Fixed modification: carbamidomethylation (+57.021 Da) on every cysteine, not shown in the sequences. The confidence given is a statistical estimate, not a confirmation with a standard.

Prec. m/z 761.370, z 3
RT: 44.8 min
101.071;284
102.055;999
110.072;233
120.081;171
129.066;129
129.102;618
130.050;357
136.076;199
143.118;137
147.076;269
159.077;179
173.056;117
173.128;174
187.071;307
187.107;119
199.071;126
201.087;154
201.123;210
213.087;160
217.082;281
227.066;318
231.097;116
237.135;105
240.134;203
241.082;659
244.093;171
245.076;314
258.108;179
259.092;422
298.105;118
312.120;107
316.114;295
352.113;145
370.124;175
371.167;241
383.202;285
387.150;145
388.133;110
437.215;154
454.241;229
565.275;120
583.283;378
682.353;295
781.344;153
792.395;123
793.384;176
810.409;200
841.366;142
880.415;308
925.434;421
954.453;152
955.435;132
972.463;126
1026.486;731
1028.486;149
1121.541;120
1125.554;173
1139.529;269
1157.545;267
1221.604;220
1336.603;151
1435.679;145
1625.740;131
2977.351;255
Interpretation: QKQEEESLGQVTDQVEAHVQ
Assignment confidence: confident, 99%
Also possible: none found
PTMs: none
Elemental formula: C94H152N28O38
Calculated mass: 2281.0822 Da
Explained intensity: 49%
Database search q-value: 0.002
Species: Mus musculus
Order not shown by the fragments: Q1-L8, G9-Q10, H18-V19
Fragment assignments: a1 = 101.071; imm(E) = 102.055; imm(H) = 110.072; b2-H2O++ = 120.081; y1-H2O = 129.066; y1-NH3 = 130.050; y1 = 147.076; b2-NH3 = 240.134; internal EEE-H2O = 370.124; y3 = 383.202; internal QEE = 387.150; internal EEE = 388.133; y4-NH3 = 437.215; y4 = 454.241; y5-H2O = 565.275; y5 = 583.283; y6 = 682.353; y7-H2O = 792.395; y7-NH3 = 793.384; y7 = 810.409; b7-H2O = 841.366; y8 = 925.434; b8-H2O = 954.453; b8-NH3 = 955.435; b8 = 972.463; y9 = 1026.486; y10 = 1125.554; b10-H2O = 1139.529; b10 = 1157.545

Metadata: The biological material was derived from Mus musculus. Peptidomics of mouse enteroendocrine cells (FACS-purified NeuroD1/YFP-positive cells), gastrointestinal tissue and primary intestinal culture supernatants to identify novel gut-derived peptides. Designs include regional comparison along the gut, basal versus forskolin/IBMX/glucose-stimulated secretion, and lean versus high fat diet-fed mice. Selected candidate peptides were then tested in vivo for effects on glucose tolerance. The peptides were not produced by a protease digestion step. Mass spectrometer: Q Exactive.